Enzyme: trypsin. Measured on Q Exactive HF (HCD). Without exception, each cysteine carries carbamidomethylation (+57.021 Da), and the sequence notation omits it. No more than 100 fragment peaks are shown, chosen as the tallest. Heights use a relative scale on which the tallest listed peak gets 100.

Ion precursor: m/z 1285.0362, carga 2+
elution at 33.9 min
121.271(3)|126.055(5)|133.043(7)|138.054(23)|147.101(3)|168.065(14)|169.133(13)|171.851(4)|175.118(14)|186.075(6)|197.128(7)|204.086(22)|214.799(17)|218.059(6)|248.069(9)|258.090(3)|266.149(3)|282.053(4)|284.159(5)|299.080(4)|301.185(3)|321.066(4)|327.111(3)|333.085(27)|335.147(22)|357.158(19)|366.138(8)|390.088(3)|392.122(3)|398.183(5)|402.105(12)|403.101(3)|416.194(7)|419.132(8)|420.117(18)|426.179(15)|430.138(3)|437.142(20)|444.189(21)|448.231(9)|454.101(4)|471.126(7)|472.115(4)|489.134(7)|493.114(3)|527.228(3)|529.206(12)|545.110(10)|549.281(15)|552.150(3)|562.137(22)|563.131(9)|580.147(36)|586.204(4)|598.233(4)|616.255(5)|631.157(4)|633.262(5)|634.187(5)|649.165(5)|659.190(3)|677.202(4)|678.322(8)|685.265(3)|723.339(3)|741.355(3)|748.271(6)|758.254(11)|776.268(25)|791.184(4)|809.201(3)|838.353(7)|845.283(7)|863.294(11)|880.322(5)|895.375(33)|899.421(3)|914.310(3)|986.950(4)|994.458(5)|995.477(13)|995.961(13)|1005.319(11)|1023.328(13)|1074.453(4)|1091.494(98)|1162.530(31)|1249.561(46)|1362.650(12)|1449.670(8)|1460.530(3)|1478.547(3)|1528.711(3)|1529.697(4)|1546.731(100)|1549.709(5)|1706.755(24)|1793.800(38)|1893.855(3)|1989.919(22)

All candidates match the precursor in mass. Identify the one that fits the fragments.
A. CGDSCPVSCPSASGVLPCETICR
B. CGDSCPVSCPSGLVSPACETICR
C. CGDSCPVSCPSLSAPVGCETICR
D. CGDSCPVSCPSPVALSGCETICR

Choice C (CGDSCPVSCPSLSAPVGCETICR).

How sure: 0.99
Fragment annotation: a1 = 133.043 | internal PV-CO = 169.133 | y1 = 175.118 | internal PV = 197.128 | b2 = 218.059 | internal SC = 248.069 | internal CP = 258.090 | internal PVS-H2O = 266.149 | internal PVS = 284.159 | b3 = 333.085 | y2 = 335.147 | internal CPV = 357.158 | a4 = 392.122 | b4-H2O = 402.105 | b4 = 420.117 | internal SCPV = 444.189 | y3 = 448.231 | y4 = 549.281 | a5 = 552.150 | b5-H2O = 562.137 | b5 = 580.147 | b6-H2O = 659.190 | b6 = 677.202 | y5 = 678.322 | a7 = 748.271 | b7-H2O = 758.254 | b7 = 776.268 | y6 = 838.353 | b8-H2O = 845.283 | b8 = 863.294 | y7 = 895.375 | y18-NH3^2 = 986.950 | b9-H2O = 1005.319 | b9 = 1023.328 | y9 = 1091.494 | y10 = 1162.530 | y11 = 1249.561 | y12 = 1362.650 | y13 = 1449.670 | y14-H2O = 1528.711 | y14-NH3 = 1529.697 | y14 = 1546.731 | y15 = 1706.755 | y16 = 1793.800 | y18 = 1989.919